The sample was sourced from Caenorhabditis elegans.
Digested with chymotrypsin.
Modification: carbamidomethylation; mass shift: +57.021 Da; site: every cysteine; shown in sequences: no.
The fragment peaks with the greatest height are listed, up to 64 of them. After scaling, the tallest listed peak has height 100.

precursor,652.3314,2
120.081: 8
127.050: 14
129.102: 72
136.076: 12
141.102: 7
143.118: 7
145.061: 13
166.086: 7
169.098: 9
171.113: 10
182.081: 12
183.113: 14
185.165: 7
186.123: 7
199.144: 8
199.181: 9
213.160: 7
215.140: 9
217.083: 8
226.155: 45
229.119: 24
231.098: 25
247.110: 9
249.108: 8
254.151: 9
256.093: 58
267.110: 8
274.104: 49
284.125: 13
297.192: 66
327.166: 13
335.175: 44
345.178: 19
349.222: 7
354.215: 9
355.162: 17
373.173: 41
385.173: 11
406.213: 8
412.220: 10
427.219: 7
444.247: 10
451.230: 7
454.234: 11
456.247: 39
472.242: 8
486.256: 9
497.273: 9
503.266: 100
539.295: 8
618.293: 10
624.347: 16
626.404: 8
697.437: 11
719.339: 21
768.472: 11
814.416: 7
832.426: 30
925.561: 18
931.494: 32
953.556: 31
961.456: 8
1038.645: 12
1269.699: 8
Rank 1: GSEVVLTDPAKGM, 99%
Mods: none
Calculated monoisotopic mass: 1302.6490 Da
Mass error: -0.5 ppm
Intensity explained: 52%
Protein's organism: Caenorhabditis elegans
Cleavage: one end was not made by the enzyme
Stretches of unproven order: G1-S2, K11-M13
Matched peaks:
503.266: y5
297.192: PAK internal
256.093: b3-H2O
274.104: b3
335.175: y3
373.173: b4
931.494: y9
832.426: y8
719.339: y7
345.178: a4
355.162: b4-H2O
127.050: b2-H2O
145.061: b2
284.125: DPA internal
454.234: b5-H2O
385.173: TDPA internal
618.293: y6
412.220: DPAK internal
444.247: a5
354.215: PAKG internal
472.242: b5
406.213: y4
427.219: LTDP internal
814.416: y8-H2O